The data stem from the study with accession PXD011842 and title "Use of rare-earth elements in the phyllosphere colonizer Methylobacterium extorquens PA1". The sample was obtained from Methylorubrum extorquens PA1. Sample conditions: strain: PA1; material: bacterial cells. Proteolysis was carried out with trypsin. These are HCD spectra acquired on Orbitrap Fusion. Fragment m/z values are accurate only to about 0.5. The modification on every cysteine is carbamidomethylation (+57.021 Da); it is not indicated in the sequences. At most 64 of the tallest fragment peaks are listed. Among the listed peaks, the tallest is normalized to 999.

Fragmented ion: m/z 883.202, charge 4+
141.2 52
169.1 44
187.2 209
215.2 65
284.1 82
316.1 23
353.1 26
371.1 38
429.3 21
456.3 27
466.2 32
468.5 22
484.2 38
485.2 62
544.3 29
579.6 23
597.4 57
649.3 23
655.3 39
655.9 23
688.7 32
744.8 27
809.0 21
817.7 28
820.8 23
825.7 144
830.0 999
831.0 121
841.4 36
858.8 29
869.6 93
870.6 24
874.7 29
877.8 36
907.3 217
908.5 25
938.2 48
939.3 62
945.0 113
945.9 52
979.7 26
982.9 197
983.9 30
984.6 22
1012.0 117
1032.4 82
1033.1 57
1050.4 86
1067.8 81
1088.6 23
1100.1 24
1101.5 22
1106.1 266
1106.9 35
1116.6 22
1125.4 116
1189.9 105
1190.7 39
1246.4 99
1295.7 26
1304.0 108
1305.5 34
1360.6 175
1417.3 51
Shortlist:
1. TLPADSLILDLEDAVSMEEKELARDQVCAAVK (confidence 0.90)
Modifications: only the fixed ones
Elemental formula: C150H253N39O54S2
Calculated monoisotopic mass: 3528.7692 Da
Backbone bonds with an ion: 11 of 31
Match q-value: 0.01
From protein: CoA ester lyase (BK022_19255, A0A1S1P2F1)
Location: 26-57
Protein's organism: Methylorubrum extorquens
Stretches of unproven order: T1-L2, P3-D5, S6-L7, V15-E18, E19-K32
Assignments:
141.2 52 n/a
169.1 44 n/a
187.2 209 a2
215.2 65 b2
284.1 82 a3
316.1 23 n/a
353.1 26 n/a
371.1 38 y4-NH3
429.3 21 n/a
456.3 27 n/a
466.2 32 n/a
468.5 22 n/a
484.2 38 n/a
485.2 62 n/a
544.3 29 n/a
579.6 23 n/a
597.4 57 n/a
649.3 23 n/a
655.3 39 n/a
655.9 23 n/a
688.7 32 n/a
744.8 27 n/a
809.0 21 y14++
817.7 28 n/a
820.8 23 n/a
825.7 144 n/a
830.0 999 n/a
831.0 121 n/a
841.4 36 n/a
858.8 29 n/a
869.6 93 y23+++
870.6 24 n/a
874.7 29 n/a
877.8 36 n/a
907.3 217 y24+++
908.5 25 n/a
938.2 48 n/a
939.3 62 n/a
945.0 113 y25+++
945.9 52 n/a
979.7 26 n/a
982.9 197 y17++ or y26+++
983.9 30 n/a
984.6 22 n/a
1012.0 117 y27+++
1032.4 82 y18++
1033.1 57 n/a
1050.4 86 n/a
1067.8 81 y19++
1088.6 23 n/a
1100.1 24 n/a
1101.5 22 n/a
1106.1 266 y30+++
1106.9 35 n/a
1116.6 22 n/a
1125.4 116 y20++
1189.9 105 y21++
1190.7 39 n/a
1246.4 99 y22++
1295.7 26 n/a
1304.0 108 y23++
1305.5 34 n/a
1360.6 175 y24++
1417.3 51 n/a